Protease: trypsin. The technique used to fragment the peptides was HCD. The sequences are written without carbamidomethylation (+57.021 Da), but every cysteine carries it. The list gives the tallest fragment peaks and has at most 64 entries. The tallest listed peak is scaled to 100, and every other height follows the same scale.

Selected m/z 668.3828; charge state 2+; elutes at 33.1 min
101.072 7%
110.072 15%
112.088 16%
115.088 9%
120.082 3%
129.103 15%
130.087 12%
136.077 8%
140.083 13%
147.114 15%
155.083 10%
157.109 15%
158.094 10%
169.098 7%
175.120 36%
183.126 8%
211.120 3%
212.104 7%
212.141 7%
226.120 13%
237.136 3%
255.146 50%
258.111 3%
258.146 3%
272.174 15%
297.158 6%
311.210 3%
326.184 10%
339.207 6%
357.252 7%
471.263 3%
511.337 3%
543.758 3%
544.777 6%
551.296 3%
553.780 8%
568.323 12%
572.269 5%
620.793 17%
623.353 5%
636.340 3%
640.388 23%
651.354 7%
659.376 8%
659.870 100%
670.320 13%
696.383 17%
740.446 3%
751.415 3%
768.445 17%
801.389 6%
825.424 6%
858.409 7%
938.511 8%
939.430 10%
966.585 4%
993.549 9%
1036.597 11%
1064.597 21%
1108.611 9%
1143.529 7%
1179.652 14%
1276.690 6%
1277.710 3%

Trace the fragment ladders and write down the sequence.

The precursor sits at m/z 668.3828 with charge 2+, so the neutral mass is 1334.751 Da.

y ladder as read from the C-terminus, with water plus a proton (19.018) as the base:
y1 175.120: +156.102 = R
y2 272.174: +97.054 = P
y ion 471.263: +199.089 = a mass that would fit A + Q
y ion 568.323: +97.060 = P
y ion 696.383: +128.060 = Q
y ion 825.424: +129.041 = E
y ion 938.511: +113.087 = L/I
y ion 1108.611: +170.100 = a mass that would fit A + V, or G + L/I
y ion 1179.652: +71.041 = A
Intact peptide (MH+) less the final y ion: 156.11 = R

From the N-terminus, the b series, with one proton (1.007) as its origin:
b ion 511.337: +510.330 = a gap of unknown composition
b ion 640.388: +129.051 = E
b ion 768.445: +128.057 = Q
b ion 993.549: +225.104 = a mass that would fit P + Q
b ion 1064.597: +71.048 = A
What remains between the final b ion and the whole peptide (MH+, less water)? 253.15 = a mass that would fit P + R

From b 993.549, y 471.263 and the neutral mass: 128.05 = a mass that would fit Q, or A + G

Partial sequence: RA<gap 170.100>LEQP<gap 128.05>APR. Read L as L or I.

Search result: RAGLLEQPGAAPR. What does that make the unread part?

170.100 Da is GL, whose residues add up to 170.106.
128.05 Da is GA, whose residues add up to 128.059.
Its calculated mass is 1334.742 Da, and the precursor gives 1334.751.

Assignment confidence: near certain, 99%
Peak labels: parent-NH3 2+ (659.870), y2-NH3 (255.146), y1 (175.120), b6 (640.388), b11 (1064.597), y7 (696.383), b7 (768.445), immonium R-NH3 (112.088), y2 (272.174), y1-H2O (157.109), y12 (1179.652), int. QP (226.120), y6 (568.323), a11 (1036.597), int. PG (155.083), y1-NH3 (158.094), y3-NH3 (326.184), b10 (993.549), y11 (1108.611), parent-H2O 2+ (659.376), y9 (938.511), immonium Q (101.072), int. AP (169.098), y8 (825.424), int. PGAA (297.158), b6-NH3 (623.353), b2-NH3 (211.120), a7 (740.446), b5 (511.337), b7-NH3 (751.415), y5 (471.263), y6-NH3 (551.296), int. EQ (258.111)